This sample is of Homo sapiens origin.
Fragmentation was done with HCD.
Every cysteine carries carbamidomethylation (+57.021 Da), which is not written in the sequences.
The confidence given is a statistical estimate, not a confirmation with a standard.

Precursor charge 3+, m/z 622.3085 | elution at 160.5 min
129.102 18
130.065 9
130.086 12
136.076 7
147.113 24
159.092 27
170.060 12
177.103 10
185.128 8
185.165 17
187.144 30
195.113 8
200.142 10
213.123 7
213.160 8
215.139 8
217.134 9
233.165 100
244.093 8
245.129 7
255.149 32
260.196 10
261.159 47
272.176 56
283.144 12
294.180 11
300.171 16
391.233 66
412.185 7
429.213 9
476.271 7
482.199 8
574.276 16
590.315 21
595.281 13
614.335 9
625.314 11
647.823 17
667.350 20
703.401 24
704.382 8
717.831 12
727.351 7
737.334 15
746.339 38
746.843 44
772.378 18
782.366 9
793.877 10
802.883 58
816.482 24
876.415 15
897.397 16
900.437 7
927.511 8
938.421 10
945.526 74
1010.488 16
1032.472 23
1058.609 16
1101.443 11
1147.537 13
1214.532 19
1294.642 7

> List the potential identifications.
#1 IFIGTGEHIDDFEPFK, confident, 99%

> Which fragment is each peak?
y1-H2O = 129.10 | y1-NH3 = 130.09 | y1 = 147.11 | int. PF-CO = 217.13 | a2 = 233.17 | int. PF = 245.13 | b2 = 261.16 | y2 = 294.18 | y3 = 391.23 | y9++ = 574.28 | y5 = 667.35 | y12++ = 717.83 | y13-H2O++ = 737.33 | y13++ = 746.34 | y13++ isotope = 746.84 | y6 = 782.37 | y14-H2O++ = 793.88 | y14++ = 802.88 | y15++ = 876.42 | y7 = 897.40 | y8 = 1010.49 | y9 = 1147.54

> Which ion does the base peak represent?
m/z 233.165 is a2: the first 2 residues (IF), charge 1+, minus CO.

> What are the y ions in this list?
y1, y2, y3, y5, y6, y7, y8, y9, y12, y13, y14 and y15.

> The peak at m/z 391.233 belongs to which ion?
You are looking at y3 at m/z 391.233, which corresponds to the last 3 residues (PFK), charge 1+.

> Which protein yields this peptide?
Signal recognition particle subunit SRP54 (SRP54, P61011), residues 271 to 286.